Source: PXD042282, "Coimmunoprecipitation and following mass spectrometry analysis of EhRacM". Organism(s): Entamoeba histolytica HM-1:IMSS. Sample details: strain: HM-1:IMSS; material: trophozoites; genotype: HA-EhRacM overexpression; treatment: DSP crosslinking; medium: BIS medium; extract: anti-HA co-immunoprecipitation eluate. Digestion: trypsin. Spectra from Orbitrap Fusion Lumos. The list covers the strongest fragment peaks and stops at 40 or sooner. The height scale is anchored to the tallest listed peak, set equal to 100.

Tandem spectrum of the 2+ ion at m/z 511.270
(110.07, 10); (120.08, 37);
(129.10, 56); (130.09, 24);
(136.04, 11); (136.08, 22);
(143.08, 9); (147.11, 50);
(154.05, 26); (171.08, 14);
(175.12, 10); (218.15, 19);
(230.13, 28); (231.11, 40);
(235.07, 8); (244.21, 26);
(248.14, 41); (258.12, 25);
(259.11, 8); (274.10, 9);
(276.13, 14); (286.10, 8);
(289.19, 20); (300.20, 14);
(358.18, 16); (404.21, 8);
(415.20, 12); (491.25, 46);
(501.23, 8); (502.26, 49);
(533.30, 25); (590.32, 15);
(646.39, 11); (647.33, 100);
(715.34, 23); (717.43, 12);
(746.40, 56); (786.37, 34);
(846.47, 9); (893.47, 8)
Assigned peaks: y1 +K = 147.11, y2 +A = 218.15, y3 +A = 289.19, y4 +D = 404.21, y5 +S = 491.25, y6 +V = 590.32, y7 +G = 647.33, y8 +V = 746.40, y9 +F = 893.47, b2 +QF = 276.13, y1-H2O = 129.10, y1-NH3 = 130.09, b2-H2O = 258.12, b2-NH3 = 259.11, b3-NH3 = 358.18, b4-NH3 = 415.20, b7-H2O = 715.34, a2 = 248.14, precursor-H2O²⁺ = 502.26, internal AA = 143.08, internal SDA = 274.10, imm(F) = 120.08
Rank 1: QFVGVSDAAK
Posterior probability: 99%
Elemental formula: C45H72N12O15; Monoisotopic mass: 1020.5240 Da; Explained intensity: 67%; Cleavages seen: 9 of 9; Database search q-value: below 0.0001; Source protein: 60S ribosomal protein L5, putative (EHI_006860, C4LU56); Organism: Entamoeba histolytica; Observed mass: 1020.525 Da